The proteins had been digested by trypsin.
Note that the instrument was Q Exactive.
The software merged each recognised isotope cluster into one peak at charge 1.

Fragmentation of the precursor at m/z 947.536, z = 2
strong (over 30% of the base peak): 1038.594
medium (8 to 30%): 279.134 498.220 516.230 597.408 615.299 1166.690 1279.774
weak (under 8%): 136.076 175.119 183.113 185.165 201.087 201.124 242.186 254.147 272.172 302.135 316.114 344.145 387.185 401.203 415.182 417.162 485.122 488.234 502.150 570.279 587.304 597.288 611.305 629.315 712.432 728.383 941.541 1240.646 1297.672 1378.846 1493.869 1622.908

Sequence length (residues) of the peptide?
Its length is 18 residues.

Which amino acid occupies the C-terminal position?
That is arginine (R).

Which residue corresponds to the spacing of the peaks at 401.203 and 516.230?
The spacing of 115.027 matches aspartate (D), whose residue mass is 115.027.

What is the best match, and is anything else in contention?
  VTAEDVLKPGTADILVPR, high, 99%

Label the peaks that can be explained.
ion	m/z
y1	175.119
b2-H2O	183.113
internal AE	201.087
b2	201.124
internal LK	242.186
b3-H2O	254.147
y2	272.172
internal TAE	302.135
internal AED	316.114
internal EDV	344.145
b4	401.203
internal AEDV	415.182
internal TAED	417.162
a5	488.234
b5-H2O	498.220
b5	516.230
a6	587.304
b6-H2O	597.288
y5	597.408
b6	615.299
y6	712.432
b7	728.383
y9	941.541
y10	1038.594
y11	1166.690
y12	1279.774
b13	1297.672
y13	1378.846
y14	1493.869
b16	1622.908

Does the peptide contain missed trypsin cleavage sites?
Count: 0.